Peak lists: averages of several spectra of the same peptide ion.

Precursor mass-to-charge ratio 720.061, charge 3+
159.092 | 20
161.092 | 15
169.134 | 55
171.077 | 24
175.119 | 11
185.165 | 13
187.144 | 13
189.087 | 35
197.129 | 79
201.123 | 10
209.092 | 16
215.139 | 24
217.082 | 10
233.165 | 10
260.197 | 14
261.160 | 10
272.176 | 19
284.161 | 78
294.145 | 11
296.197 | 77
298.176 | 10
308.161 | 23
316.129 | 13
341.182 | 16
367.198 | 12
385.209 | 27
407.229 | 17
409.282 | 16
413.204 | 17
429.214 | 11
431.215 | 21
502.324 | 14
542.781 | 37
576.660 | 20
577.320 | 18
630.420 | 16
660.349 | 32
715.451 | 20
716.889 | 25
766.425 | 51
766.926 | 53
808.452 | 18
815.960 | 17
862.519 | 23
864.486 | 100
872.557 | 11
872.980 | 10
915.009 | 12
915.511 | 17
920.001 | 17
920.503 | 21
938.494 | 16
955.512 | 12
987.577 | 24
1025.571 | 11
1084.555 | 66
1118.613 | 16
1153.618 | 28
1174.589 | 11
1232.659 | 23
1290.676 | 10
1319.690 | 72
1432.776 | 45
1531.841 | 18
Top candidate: STLT(+27.99)PVVISNMDEIKELIK, good
Mods: formylation on T4
Matched intensity: 63%
From protein: PTS system glucose-specific EIIA component (crr, P69783)
Protein's organism: Escherichia coli
Residues whose order the peaks leave open: S1-T2, L3-T4, D12-I14, I18-K19
Assigned peaks: a2 at 161.092; internal PV-CO at 169.134; b2-H2O at 171.077; y3++ at 187.144; b2 at 189.087; internal PV at 197.129; internal IS at 201.123; internal TL at 215.139; y2 at 260.197; b3-H2O at 284.161; internal PVV at 296.197; internal PVVI at 409.282; b4-H2O at 413.204; b4 at 431.215; y4 at 502.324; y5 at 630.420; y11++ at 660.349; y12++ at 716.889; y13++ at 766.425; y13++ iso1 at 766.926; y14++ at 815.960; y15++ at 864.486; y16-H2O++ at 920.001; y16-NH3++ at 920.503; y8 at 987.577; y9 at 1118.613; y10 at 1232.659; y11 at 1319.690; y12 at 1432.776; y13 at 1531.841

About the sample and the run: Organism of origin: Escherichia coli. Which fragmentation method? HCD.